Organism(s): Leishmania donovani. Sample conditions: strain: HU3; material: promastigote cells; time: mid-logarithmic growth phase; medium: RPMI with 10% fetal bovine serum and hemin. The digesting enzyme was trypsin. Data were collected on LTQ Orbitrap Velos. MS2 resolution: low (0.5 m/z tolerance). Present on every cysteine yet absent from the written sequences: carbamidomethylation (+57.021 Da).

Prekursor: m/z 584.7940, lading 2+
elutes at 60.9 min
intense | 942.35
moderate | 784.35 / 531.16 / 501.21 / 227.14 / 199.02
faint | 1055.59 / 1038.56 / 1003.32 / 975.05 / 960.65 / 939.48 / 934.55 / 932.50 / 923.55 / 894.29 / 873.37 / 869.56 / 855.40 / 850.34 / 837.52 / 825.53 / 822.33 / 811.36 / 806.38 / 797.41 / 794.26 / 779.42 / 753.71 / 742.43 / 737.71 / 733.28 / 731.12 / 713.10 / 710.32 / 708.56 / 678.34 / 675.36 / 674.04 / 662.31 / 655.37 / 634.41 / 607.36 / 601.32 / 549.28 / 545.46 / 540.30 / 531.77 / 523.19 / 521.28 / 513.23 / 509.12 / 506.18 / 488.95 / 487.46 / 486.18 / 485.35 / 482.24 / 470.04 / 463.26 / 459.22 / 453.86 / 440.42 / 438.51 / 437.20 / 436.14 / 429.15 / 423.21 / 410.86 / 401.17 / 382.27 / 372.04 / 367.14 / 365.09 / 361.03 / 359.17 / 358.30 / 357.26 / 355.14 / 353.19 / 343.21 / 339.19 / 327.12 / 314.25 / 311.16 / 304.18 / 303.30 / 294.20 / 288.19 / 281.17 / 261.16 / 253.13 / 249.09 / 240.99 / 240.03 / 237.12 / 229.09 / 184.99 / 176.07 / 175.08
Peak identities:
227.14,b2
314.25,b3
357.26,a4
367.14,b4-H2O
540.30,y4
655.37,y5
784.35,y6
855.40,y7
942.35,y8
1055.59,y9
Leading candidate: ILSAEDETYK, high
Mods: none | Chemical formula: C51H81N11O20 | Precursor mass error: +6.4 ppm | Matched intensity: 29% | Bonds covered: 6 of 9 | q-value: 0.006 | Precursor neutral mass: 1167.573 Da